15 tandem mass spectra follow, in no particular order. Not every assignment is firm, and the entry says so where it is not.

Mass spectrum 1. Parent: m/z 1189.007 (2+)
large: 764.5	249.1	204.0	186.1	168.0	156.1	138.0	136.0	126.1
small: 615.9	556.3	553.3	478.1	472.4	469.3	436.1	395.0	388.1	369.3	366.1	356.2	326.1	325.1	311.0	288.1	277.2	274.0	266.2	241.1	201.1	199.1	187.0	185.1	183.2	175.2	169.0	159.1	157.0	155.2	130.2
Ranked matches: no confident match

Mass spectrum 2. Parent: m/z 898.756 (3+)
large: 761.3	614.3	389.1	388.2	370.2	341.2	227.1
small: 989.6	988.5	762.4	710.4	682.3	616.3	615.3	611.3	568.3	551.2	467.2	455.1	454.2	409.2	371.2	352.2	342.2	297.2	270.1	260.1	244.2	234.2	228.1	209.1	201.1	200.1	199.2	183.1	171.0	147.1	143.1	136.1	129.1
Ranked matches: no reliable match

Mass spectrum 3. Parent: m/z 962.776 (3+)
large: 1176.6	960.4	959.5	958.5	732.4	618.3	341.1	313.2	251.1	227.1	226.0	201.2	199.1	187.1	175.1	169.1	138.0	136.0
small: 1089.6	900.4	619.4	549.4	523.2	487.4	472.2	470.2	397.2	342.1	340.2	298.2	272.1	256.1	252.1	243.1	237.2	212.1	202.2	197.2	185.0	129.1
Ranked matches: none found

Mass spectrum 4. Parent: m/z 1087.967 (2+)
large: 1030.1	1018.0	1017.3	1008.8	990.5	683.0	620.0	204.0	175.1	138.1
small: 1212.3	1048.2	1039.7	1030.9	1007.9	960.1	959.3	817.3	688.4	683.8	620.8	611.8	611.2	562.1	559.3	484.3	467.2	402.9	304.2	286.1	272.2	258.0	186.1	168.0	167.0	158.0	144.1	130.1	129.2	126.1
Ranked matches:
1. DSTYSDTS[Phospho]PPAREEGVVER 0.70
2. DSTYS[Phospho]DTSPPAREEGVVER 0.15
3. something else 0.15
Same sequence; the site is what is uncertain.
Source protein: Voltage-gated potassium channel KCNC4 (Kcnc4, Q8R1C0)
Identified fragments, assuming the first: 559.3 [y5], 688.4 [y6], 817.3 [y7], 620.0 [y11^2], 467.2 [b4], 158.0 [y1-NH3], 484.3 [y4-H2O], 175.1 [y1 or a2], 286.1 [b3-H2O or y2-H2O], 304.2 [y2 or b3]

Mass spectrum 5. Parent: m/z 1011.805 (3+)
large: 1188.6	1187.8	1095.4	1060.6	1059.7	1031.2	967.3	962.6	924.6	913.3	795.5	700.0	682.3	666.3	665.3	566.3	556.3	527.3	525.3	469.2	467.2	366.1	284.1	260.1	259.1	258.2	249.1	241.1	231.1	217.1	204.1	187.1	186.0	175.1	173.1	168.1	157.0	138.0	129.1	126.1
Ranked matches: unassigned

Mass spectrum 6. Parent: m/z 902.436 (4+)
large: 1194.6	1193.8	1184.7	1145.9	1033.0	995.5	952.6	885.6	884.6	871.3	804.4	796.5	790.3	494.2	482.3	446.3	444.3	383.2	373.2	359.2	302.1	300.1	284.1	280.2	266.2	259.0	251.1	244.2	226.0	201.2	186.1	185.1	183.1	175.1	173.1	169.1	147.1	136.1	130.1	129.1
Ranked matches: no peptide assigned

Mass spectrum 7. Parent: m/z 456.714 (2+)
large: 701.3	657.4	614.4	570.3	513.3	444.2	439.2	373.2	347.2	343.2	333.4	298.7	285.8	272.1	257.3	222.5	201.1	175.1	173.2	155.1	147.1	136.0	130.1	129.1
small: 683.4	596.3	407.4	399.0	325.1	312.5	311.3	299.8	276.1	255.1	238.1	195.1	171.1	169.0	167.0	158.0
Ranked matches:
1. LSTS[Phospho]PATR 0.85
2. LST[Phospho]SPATR 0.10
Same sequence; the site is what is uncertain.
Explained intensity: 34%
Source protein: Transcription factor 20 (Tcf20, Q9EPQ8)
Stretches of unproven order: L1-S2, T3-S4
Identified fragments, assuming the first: 175.1 [y1], 276.1 [y2], 347.2 [y3], 444.2 [y4], 201.1 [b2], 158.0 [y1-NH3], 513.3 [y5-H3PO4], 257.3 [y5-H3PO4^2], 614.4 [y6-H3PO4], 701.3 [y7-H3PO4], 173.2 [a2]

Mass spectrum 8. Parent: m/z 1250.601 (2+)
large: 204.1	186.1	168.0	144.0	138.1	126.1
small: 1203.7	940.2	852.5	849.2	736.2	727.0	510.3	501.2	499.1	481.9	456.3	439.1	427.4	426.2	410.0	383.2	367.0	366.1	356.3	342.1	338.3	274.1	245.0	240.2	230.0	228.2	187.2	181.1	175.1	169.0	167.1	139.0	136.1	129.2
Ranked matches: unidentified

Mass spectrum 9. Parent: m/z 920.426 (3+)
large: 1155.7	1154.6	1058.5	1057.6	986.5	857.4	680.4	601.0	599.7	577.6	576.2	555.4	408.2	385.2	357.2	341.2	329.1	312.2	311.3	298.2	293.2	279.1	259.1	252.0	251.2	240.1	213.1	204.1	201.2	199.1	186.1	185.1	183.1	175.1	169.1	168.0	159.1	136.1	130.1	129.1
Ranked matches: unassigned

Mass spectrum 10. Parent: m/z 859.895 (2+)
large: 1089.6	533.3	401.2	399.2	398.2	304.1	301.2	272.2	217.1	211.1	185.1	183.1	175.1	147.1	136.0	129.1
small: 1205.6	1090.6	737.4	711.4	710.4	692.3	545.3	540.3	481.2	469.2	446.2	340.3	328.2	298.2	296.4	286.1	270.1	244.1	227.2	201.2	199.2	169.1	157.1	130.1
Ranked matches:
1. TDSPLPLEEAST[Phospho]PPGK 0.90
2. TDSPLPLEEAS[Phospho]TPPGK 0.10
Same sequence; the site is what is uncertain.
Explained intensity: 37%
Source protein: Transmembrane protein 115 (Tmem115, Q9WUH1)
Stretches of unproven order: T1-D2, P6-E9, A10-T12, P14-G15
Identified fragments, assuming the first: 147.1 [y1], 301.2 [y3], 398.2 [y4], 737.4 [y7], 1205.6 [y11], 217.1 [b2], 304.1 [b3], 401.2 [b4], 129.1 [y1-H2O], 481.2 [y5-H3PO4], 199.2 [b2-H2O], 286.1 [b3-H2O], 399.2 [y4 isotope]

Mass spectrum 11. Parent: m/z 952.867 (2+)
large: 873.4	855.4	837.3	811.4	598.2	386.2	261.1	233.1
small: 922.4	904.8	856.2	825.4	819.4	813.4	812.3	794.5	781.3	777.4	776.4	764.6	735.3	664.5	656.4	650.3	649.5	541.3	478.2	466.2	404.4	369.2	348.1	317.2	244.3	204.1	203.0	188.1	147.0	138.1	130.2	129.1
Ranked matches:
1. MESDSDSDKSS[Phospho]DHSGLK 0.40
2. MESDSDSDKS[Phospho]SDHSGLK 0.30
3. MESDS[Phospho]DSDKSSDHSGLK 0.10
4. MESDSDS[Phospho]DKSSDHSGLK 0.10
Same sequence; the site is what is uncertain.
Source protein: Hepatoma-derived growth factor-related protein 2 (Hdgfl2, Q3UMU9)
Identified fragments, assuming the first: 147.0 [y1], 317.2 [y3], 404.4 [y4], 541.3 [y5], 656.4 [y6], 261.1 [b2], 348.1 [b3], 129.1 [y1-H2O], 386.2 [y4-H2O], 233.1 [a2]

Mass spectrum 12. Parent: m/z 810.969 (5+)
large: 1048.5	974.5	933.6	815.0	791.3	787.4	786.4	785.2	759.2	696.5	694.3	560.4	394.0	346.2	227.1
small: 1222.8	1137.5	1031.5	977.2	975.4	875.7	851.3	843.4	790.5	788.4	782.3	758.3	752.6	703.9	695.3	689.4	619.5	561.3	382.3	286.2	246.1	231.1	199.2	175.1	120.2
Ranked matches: no confident match

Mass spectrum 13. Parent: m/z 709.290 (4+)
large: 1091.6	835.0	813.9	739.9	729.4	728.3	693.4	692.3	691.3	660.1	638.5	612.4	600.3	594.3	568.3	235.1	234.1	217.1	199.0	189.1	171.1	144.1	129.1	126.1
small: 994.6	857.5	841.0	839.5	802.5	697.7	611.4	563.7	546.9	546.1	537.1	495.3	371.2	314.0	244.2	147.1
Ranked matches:
1. DTDSTGS[Phospho]PDRDGM[Oxidation]QPSPHEPPYHSK 0.45
2. DTDSTGSPDRDGM[Oxidation]QPS[Phospho]PHEPPYHSK 0.35
3. DTDS[Phospho]TGSPDRDGM[Oxidation]QPSPHEPPYHSK 0.10
4. DTDST[Phospho]GSPDRDGM[Oxidation]QPSPHEPPYHSK 0.10
Same sequence; the site is what is uncertain.
Source protein: SH3-containing GRB2-like protein 3-interacting protein 1 (Sgip1, Q8VD37)
Identified fragments, assuming the first: 147.1 [y1], 234.1 [y2], 371.2 [y3], 728.3 [y6], 857.5 [y7], 994.6 [y8], 1091.6 [y9], 638.5 [y11^2], 217.1 [b2], 129.1 [y1-H2O], 839.5 [y7-H2O], 693.4 [y12-H2O^2], 739.9 [y20-H3PO4^3], 199.0 [b2-H2O], 314.0 [b3-H2O], 189.1 [a2], 835.0 [y22^3 or b23-H3PO4^3], 729.4 [y6 isotope]

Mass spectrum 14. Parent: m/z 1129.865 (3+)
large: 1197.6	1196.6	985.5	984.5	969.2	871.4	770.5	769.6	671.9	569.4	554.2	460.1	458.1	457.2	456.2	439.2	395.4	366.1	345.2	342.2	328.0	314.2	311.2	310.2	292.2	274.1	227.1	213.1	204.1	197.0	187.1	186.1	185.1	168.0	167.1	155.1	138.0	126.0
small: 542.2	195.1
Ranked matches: no peptide assigned

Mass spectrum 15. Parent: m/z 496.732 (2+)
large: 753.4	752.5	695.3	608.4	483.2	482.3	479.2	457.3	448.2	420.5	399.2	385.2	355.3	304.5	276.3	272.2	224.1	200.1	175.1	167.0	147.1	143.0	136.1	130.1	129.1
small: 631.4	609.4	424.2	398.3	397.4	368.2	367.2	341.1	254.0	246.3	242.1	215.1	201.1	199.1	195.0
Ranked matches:
1. AAGSGS[Phospho]PPLR 0.90
2. AAGS[Phospho]GSPPLR 0.10
Same sequence; the site is what is uncertain.
Explained intensity: 47%
Source protein: AP-4 complex accessory subunit RUSC2 (Rusc2, Q80U22)
Stretches of unproven order: S4-S6, P8-L9
Identified fragments, assuming the first: 175.1 [y1], 385.2 [y3], 482.3 [y4], 397.4 [y7^2], 143.0 [b2], 200.1 [b3], 367.2 [y3-H2O], 276.3 [y5-H3PO4^2], 608.4 [y6-H3PO4], 695.3 [y7-H3PO4], 752.5 [y8-H3PO4], 448.2 [precursor-H3PO4^2], 483.2 [y4 isotope], 753.4 [y8-H3PO4 isotope]

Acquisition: Material from Mus musculus was analysed. Acquisition instrument: Orbitrap Fusion Lumos. Low-resolution MS/MS; allow 0.5 m/z on fragment masses.